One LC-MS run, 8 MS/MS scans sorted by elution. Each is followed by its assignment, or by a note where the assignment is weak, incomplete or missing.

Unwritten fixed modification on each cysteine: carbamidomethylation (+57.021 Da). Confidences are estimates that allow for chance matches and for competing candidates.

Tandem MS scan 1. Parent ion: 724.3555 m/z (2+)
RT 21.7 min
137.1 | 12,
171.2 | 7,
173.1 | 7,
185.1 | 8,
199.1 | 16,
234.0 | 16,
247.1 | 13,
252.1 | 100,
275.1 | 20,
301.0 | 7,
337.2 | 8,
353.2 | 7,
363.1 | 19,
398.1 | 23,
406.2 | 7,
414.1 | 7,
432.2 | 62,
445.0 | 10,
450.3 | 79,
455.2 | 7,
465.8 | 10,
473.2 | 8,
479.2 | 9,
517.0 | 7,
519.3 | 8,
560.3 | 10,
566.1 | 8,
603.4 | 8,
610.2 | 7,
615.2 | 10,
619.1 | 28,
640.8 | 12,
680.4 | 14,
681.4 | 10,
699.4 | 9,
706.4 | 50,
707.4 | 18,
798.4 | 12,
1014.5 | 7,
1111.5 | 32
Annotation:
137.1,y1-H2O
252.1,y2
337.2,b3
406.2,a4
455.2,y8-H2O^2
699.4,y6
798.4,y7
1014.5,y9
1111.5,y10
Leading candidate: K(+8.01)AEPSEVDMNSPK(+8.01) - near certain, 99%
Precursor error: -2.1 ppm
Intensity explained: 27%
Measured neutral mass: 1446.696 Da
Order taken from the database: K1-E3, S5-E6, D8-S11, P12-K13

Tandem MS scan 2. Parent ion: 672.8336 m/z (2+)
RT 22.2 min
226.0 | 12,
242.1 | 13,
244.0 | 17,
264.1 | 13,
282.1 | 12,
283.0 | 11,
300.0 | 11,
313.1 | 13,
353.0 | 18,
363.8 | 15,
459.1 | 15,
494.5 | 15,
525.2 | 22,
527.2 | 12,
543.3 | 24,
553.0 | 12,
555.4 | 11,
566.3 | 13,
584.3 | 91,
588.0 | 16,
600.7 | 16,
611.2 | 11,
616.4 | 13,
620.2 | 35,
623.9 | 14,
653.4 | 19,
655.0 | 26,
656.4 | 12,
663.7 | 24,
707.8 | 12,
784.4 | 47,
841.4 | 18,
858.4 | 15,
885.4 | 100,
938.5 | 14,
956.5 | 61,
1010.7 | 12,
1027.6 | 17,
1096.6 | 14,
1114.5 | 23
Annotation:
300.0,b3-H2O
543.3,b6-H2O
566.3,y6-H2O
584.3,y6
653.4,y7-H2O
656.4,b7-H2O
663.7,precursor-H2O^2
784.4,y8
858.4,b9
885.4,y9
938.5,y10-H2O
956.5,y10
1027.6,y11
1114.5,y12
Leading candidate: ETSAATLSPGASSR(+10.01) - near certain, 99%
Precursor error: -2.2 ppm
Intensity explained: 54%
Measured neutral mass: 1343.653 Da
Order taken from the database: E1-T2, L7-S8, G10-R14

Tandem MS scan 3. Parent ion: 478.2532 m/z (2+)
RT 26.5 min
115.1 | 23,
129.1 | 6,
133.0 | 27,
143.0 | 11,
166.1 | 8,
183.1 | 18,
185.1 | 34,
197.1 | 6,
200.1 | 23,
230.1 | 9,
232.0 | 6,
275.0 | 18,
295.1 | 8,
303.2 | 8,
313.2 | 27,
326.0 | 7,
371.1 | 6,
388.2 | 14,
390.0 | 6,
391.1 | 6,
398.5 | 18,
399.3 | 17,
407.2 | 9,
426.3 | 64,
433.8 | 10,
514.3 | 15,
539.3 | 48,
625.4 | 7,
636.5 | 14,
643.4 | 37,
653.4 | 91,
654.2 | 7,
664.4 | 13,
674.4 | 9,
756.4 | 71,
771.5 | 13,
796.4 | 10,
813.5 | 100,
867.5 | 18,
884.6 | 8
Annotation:
115.1,a2
143.0,b2
185.1,y1
275.0,a3
295.1,y2-H2O
303.2,b3
313.2,y2
407.2,y6^2
426.3,y3
539.3,y4
625.4,b6-H2O
636.5,y5-NH3
643.4,b6
653.4,y5
771.5,b7
796.4,y6-NH3
813.5,y6
867.5,y7-NH3
884.6,y7
Leading candidate: AACNLLQR(+10.01) - near certain, 99%
Precursor error: -2.7 ppm
Intensity explained: 64%
Measured neutral mass: 954.492 Da
Order taken from the database: none

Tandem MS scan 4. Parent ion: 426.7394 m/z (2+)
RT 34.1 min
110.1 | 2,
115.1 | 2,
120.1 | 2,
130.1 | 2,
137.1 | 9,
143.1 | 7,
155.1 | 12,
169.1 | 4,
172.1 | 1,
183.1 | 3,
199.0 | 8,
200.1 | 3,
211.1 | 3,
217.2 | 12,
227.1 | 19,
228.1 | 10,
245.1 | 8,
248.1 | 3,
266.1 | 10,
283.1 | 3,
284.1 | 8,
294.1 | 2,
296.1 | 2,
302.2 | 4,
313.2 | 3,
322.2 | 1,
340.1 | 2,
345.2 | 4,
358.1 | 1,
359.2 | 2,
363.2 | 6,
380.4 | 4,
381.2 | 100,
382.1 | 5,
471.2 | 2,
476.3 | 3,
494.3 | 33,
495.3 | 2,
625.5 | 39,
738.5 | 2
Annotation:
115.1,b2
137.1,y1-H2O
155.1,y1
211.1,b3-NH3
228.1,b3
266.1,y2-H2O
284.1,y2
313.2,y5^2
359.2,b4
363.2,y3-H2O
381.2,y3
382.1,y3+i
476.3,y4-H2O
494.3,y4
495.3,y4+i
625.5,y5
738.5,y6
Leading candidate: GGIMLPEK(+8.01) - near certain, 99%
Precursor error: -2.8 ppm
Intensity explained: 72%
Measured neutral mass: 851.464 Da
Order taken from the database: none

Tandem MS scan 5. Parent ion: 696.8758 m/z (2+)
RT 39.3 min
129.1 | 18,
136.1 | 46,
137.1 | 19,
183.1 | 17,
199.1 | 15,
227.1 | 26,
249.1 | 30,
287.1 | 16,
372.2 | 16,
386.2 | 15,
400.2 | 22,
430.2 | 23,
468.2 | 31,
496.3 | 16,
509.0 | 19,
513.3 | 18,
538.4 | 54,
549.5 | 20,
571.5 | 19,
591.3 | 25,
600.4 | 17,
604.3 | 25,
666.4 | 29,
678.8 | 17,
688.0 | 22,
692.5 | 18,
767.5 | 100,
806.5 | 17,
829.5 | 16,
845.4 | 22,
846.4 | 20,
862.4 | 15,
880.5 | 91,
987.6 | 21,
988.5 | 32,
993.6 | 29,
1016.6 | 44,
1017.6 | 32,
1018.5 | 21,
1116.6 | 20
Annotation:
372.2,a4
400.2,b4
496.3,b5-NH3
513.3,b5
538.4,y5
666.4,y6
688.0,precursor-H2O^2
767.5,y7
862.4,y8-H2O
880.5,y8
993.6,y9
Leading candidate: LDGNLLTQPGQAR(+10.01) - very likely, 90%
Precursor error: -1.9 ppm
Intensity explained: 38%
Measured neutral mass: 1391.737 Da
Order taken from the database: L1-N4, P9-R13

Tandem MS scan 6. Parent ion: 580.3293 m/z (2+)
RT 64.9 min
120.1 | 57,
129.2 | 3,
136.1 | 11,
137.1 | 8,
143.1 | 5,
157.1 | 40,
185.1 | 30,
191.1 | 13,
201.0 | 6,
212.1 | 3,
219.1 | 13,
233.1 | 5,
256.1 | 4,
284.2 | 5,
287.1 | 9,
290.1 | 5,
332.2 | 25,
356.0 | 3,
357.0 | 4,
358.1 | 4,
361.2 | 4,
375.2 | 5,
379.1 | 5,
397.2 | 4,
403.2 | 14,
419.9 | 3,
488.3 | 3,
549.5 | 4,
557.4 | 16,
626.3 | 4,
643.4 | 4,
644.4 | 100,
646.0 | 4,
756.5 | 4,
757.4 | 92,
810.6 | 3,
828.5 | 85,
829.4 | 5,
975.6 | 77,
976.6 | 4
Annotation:
120.1,imm. F
157.1,a2
185.1,y1 or b2
284.2,y2
332.2,b3
375.2,a4
397.2,y3
403.2,b4
557.4,y4
626.3,y5-H2O
644.4,y5
757.4,y6
810.6,y7-H2O
828.5,y7
829.4,y7+i
975.6,y8
976.6,y8+i
Leading candidate: ALFAISCLVR(+10.01) - near certain, 99%
Precursor error: -1.6 ppm
Intensity explained: 82%
Measured neutral mass: 1158.644 Da
Order taken from the database: A1-L2, V9-R10

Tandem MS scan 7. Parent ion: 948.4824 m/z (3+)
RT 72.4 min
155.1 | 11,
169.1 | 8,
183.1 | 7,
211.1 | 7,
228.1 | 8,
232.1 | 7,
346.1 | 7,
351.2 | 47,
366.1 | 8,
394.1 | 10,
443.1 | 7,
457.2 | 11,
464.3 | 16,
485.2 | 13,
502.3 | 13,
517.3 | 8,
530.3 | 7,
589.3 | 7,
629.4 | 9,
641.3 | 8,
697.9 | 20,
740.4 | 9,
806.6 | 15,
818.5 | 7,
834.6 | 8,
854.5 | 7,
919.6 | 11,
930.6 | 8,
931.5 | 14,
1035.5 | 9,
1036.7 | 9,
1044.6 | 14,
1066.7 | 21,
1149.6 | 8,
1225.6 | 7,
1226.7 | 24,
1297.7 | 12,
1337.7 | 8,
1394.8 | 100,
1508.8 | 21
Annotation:
155.1,y1
517.3,y4
641.3,b6
740.4,b7
854.5,b8
1149.6,y9
1225.6,b11
1337.7,y11
Leading candidate: NPNAMLVNLEEPLASTYQDILYQAK(+8.01) - very likely, 90%
Precursor error: -1.7 ppm
Intensity explained: 12%
Measured neutral mass: 2842.425 Da
Order taken from the database: N1-L6, L9-E11, P12-A14, S15-T16, Y17-L21, Y22-A24

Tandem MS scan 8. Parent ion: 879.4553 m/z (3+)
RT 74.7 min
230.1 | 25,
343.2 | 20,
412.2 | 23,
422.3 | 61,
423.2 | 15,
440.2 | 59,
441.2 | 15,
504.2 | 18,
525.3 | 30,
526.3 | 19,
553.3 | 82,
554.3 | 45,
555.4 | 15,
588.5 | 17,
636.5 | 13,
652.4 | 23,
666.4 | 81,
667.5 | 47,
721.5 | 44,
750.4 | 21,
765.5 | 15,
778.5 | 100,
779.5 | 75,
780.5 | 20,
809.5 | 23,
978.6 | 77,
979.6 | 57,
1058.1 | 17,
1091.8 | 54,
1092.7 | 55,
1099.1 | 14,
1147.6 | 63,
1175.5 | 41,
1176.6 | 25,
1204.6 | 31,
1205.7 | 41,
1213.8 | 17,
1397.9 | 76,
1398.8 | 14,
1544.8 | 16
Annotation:
230.1,b2
343.2,b3
412.2,a4
422.3,b4-H2O
423.2,b4-H2O+i
440.2,b4
441.2,b4+i
765.5,y19^3
809.5,y6
1092.7,b10
1099.1,y18^2
1147.6,y19^2
1397.9,y11
1398.8,y11+i
1544.8,y12
Leading candidate: NDIPSSYMALFPHLLQPVLWER(+10.01) - likely, 80%
Measured neutral mass: 2635.344 Da

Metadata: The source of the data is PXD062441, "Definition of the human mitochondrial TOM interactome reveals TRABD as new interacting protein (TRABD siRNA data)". Sample from Homo sapiens. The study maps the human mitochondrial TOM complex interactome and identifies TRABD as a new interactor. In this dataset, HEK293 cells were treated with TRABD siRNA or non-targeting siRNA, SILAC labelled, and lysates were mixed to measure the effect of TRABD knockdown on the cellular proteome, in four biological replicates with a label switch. Sample details: strain: HEK293 Flp-In T-REx; material: whole cell lysate; medium: SILAC DMEM high glucose with 10% dialyzed FBS; time: 72 h after siRNA transfection; silac mix: TRABD siRNA versus non-targeting siRNA. The digestion used trypsin. Instrument: Orbitrap Ascend, HCD. MS2 resolution: low (0.5 m/z tolerance).